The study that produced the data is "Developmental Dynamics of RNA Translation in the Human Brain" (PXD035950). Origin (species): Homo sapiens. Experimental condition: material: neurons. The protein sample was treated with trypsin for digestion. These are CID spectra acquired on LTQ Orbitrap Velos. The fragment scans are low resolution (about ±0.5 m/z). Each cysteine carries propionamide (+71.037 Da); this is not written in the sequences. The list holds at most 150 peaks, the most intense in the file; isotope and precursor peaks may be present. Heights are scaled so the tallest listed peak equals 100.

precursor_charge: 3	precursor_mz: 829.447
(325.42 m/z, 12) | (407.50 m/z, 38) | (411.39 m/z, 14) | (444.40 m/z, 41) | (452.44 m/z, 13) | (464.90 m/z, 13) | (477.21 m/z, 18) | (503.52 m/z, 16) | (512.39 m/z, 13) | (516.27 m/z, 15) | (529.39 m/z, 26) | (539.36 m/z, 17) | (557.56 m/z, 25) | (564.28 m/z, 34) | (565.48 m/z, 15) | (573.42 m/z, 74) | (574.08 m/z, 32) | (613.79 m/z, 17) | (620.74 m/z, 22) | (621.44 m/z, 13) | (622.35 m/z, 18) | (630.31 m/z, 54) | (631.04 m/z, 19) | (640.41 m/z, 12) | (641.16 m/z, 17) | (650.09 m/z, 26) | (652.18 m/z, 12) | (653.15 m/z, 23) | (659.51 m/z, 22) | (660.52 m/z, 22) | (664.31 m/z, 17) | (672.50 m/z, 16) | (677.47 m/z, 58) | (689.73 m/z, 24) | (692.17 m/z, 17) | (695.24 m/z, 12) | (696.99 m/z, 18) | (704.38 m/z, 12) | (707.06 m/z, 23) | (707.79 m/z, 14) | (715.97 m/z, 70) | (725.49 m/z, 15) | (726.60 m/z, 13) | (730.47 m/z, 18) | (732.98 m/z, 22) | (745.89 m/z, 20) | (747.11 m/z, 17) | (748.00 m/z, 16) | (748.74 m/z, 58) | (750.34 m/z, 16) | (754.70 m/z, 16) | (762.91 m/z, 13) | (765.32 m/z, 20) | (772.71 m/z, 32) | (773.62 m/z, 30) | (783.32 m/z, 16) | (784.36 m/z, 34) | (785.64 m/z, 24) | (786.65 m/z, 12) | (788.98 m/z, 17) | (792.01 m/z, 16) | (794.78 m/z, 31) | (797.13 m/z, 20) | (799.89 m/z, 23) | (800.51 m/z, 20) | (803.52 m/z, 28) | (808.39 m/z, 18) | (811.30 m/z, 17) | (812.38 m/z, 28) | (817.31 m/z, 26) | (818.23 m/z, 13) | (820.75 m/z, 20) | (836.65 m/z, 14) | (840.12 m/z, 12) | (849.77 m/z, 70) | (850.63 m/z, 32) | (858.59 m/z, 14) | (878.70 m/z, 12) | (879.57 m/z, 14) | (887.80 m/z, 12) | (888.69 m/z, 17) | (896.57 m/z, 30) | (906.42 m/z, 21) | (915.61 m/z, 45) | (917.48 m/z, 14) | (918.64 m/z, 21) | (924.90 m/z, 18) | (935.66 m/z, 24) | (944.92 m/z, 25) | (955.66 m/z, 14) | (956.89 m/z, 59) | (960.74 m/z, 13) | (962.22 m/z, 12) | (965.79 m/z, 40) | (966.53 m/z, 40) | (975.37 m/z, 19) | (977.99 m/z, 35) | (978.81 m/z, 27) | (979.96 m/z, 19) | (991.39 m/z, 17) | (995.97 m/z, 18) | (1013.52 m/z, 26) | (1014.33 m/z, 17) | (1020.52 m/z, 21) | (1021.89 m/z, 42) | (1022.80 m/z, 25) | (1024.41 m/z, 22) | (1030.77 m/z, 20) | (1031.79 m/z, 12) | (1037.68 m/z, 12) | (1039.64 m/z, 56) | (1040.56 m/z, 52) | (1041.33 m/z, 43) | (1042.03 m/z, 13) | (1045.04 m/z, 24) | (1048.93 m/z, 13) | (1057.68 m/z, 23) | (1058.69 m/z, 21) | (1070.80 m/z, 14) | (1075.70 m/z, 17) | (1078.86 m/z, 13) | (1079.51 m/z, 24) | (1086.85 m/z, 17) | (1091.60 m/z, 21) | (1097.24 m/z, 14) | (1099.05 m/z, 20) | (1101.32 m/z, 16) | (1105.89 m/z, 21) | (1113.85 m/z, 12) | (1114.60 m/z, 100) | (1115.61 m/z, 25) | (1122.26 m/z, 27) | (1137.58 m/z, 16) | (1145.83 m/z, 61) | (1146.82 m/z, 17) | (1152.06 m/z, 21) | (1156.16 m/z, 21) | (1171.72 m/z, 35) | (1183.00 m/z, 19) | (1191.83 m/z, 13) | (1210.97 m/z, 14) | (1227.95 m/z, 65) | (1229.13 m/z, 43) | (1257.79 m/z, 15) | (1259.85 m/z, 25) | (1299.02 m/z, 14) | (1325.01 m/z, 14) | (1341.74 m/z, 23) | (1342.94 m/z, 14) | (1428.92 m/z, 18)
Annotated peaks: 407.50 = y3 +FLK, 620.74 = y5 +NV, 677.47 = y6 +G, 748.74 = y7 +A, 849.77 = y8 +T, 977.99 = y9 +Q, 1048.93 = y10 +A, 1145.83 = y11 +P, 1259.85 = y12 +N, 965.79 = y19²⁺, 1078.86 = y21²⁺ +II, 444.40 = b5, 557.56 = b6 +I, 887.80 = b9 +TND, 1057.68 = b11 +GI, 1227.95 = b13 +GI, 991.39 = b21²⁺, 850.63 = y8+i, 978.81 = y9+i, 1146.82 = y11+i, 1229.13 = b13+i
Possible peptides:
- ATSAIITNDGIGINPAQTAGNVFLK (secure, 99%)
Modifications: none | Monoisotopic mass: 2485.3177 Da | Intensity explained: 20% | Cleavages seen: 15 of 24 | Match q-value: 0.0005 | Protein's organism: Homo sapiens | Neutral mass: 2485.319 Da